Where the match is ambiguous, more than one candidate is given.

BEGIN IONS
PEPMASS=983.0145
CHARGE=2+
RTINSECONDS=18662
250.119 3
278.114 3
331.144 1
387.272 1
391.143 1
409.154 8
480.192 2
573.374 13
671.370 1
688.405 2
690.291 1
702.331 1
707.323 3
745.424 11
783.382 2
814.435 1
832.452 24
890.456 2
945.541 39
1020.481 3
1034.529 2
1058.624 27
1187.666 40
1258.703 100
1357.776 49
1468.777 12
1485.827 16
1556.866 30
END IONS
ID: NYMAQVAEILSGDSVVLR
ID confidence: 0.99
Elemental formula: C85H141N23O28S; Precursor error: +5.5 ppm; Share of listed intensity explained: 95%; Backbone bonds with an ion: 13 of 17; Organism: Toxoplasma gondii; Neutral mass: 1964.014 Da; Stretches of unproven order: N1-Y2, S14-V15, V16-R18
Matched peaks: 250.119: a2 | 278.114: b2 | 331.144: MAQ internal | 387.272: y3 | 391.143: b3-H2O | 409.154: b3 | 480.192: b4 | 573.374: y5 | 671.370: y6-NH3 | 688.405: y6 | 690.291: b6-NH3 | 707.323: b6 | 745.424: y7 | 814.435: y8-H2O | 832.452: y8 | 945.541: y9 | 1020.481: b9 | 1058.624: y10 | 1187.666: y11 | 1258.703: y12 | 1357.776: y13 | 1485.827: y14 | 1556.866: y15

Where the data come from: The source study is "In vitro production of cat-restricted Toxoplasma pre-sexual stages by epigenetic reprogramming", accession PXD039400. The study covers Homo sapiens and Toxoplasma gondii RH. The sample: strain: RH AP2XII-1 mAID / AP2XI-2 mAID; material: infected human foreskin fibroblast cells; genotype: AP2XII-1 and AP2XI-2 conditional double knockdown (auxin-inducible degron); treatment: indole-3-acetic acid (AP2 depletion); time: 48 h; medium: DMEM with 10% fetal bovine serum. The proteins were cleaved with trypsin. The peptides were measured on Q Exactive HF.